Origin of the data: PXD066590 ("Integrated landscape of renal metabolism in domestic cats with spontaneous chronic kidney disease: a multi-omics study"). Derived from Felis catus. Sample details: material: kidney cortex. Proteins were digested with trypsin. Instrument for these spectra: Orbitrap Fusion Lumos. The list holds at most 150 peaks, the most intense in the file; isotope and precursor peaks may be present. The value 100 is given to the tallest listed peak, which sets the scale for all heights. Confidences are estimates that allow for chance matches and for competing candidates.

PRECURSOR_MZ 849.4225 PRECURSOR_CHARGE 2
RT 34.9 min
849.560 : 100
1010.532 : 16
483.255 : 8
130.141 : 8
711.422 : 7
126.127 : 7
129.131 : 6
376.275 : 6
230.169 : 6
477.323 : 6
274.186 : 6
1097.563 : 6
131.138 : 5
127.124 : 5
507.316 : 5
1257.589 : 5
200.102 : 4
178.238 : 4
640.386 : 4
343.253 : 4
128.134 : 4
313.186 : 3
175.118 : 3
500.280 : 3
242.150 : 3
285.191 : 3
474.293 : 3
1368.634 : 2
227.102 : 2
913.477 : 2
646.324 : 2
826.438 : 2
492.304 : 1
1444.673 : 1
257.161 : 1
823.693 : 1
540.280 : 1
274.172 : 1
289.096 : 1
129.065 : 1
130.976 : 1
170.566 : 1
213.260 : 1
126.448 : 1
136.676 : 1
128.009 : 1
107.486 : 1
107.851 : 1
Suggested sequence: AGALQC(cam)SPSDAYTK(tmt)
Confidence in the match: secure
PTMs: carbamidomethylation on C6 and a TMT 6/10/11-plex tag on K14
Formula: C69[13C]4H117N18[15N]O25S
Matched intensity: 42%
Cleavages seen: 10 of 13
From protein: Talin 1 (TLN1, A0ABI7X3Y4)
Species: Felis catus
Observed mass: 1696.830 Da
Fragment ions: 126.127 tag reporter, 127.124 tag reporter, 128.134 tag reporter, 129.065 int. GA, 129.131 tag reporter, 130.141 tag reporter, 131.138 tag reporter, 200.102 b3, 230.169 intact tag, 242.150 int. LQ, 285.191 a4, 289.096 int. QC(cam), 313.186 b4, 376.275 y1, 477.323 y2, 540.280 y8-H2O^2+, 640.386 y3, 711.422 y4, 913.477 y6, 1010.532 y7, 1097.563 y8, 1257.589 y9, 1368.634 y10-NH3